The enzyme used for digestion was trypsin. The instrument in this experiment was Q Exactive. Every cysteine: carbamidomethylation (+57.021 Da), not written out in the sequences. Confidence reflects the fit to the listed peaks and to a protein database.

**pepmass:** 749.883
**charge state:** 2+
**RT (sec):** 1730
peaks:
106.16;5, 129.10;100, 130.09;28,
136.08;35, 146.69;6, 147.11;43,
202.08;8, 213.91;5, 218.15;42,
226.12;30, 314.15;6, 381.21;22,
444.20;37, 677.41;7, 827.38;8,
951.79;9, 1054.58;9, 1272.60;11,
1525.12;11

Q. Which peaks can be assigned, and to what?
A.
mz,ion
129.10,y1-H2O
130.09,y1-NH3
136.08,imm. Y
147.11,y1
202.08,b2
218.15,y2
381.21,y3
827.38,y7
1054.58,y9

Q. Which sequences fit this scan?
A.
  SNKDKVDMSIYAK, very high

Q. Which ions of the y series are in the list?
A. y1, y2, y3, y7 and y9.